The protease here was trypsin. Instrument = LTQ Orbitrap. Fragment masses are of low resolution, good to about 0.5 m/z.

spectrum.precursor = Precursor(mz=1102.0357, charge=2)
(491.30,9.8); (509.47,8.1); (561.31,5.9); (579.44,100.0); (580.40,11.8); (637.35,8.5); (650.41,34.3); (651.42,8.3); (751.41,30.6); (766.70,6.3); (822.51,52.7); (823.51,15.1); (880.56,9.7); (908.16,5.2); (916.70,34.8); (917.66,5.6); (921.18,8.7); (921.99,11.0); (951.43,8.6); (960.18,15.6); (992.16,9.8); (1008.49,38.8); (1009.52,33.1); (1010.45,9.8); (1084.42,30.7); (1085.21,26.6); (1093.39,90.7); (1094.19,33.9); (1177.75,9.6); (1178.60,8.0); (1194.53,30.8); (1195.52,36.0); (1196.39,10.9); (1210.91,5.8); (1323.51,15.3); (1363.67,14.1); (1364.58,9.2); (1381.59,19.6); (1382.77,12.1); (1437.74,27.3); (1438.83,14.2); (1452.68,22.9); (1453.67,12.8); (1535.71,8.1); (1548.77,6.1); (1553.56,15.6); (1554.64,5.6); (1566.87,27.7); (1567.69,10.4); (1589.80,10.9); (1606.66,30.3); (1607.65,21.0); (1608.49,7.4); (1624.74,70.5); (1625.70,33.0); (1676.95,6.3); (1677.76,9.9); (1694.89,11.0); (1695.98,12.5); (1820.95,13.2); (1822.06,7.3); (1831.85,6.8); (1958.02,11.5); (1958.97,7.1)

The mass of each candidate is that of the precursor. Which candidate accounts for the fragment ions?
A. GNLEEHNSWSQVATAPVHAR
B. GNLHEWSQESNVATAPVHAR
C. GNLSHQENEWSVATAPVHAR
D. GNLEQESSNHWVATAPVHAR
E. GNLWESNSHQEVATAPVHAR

C
Compare the matched b and y ions: 12 for A, 13 for B, 26 for C, 13 for D and 13 for E.

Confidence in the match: confident, 99%
Identified fragments:
- 579.44: y(5)+
- 650.41: y(6)+
- 751.41: y(7)+
- 822.51: y(8)+
- 1008.49: y(10)+
- 1194.53: y(11)+
- 1437.74: y(13)+
- 1566.87: y(14)+
- 1694.89: y(15)+
- 1831.85: y(16)+
- 916.70: y(16)++
- 960.18: y(17)++
- 637.35: b(6)+
- 880.56: b(8)+
- 1195.52: b(10)+
- 1381.59: b(12)+
- 1452.68: b(13)+
- 1553.56: b(14)+
- 1624.74: b(15)+
- 1820.95: b(17)+
- 1958.02: b(18)+
- 561.31: y(5)-H2O+
- 1548.77: y(14)-H2O+
- 1676.95: y(15)-H2O+
- 1677.76: y(15)-NH3+
- 491.30: b(5)-H2O+
- 1363.67: b(12)-H2O+
- 1535.71: b(14)-H2O+
- 1606.66: b(15)-H2O+
- 1093.39: prec-H2O++
- 580.40: y(5)+ isotope
- 651.42: y(6)+ isotope
- 823.51: y(8)+ isotope
- 1196.39: b(10)+ isotope
- 1382.77: b(12)+ isotope
- 1438.83: y(13)+ isotope
- 1453.67: b(13)+ isotope
- 1554.64: b(14)+ isotope
- 1567.69: y(14)+ isotope
- 1607.65: b(15)-H2O+ isotope
- 1625.70: b(15)+ isotope
- 1695.98: y(15)+ isotope
- 1822.06: b(17)+ isotope
- 1958.97: b(18)+ isotope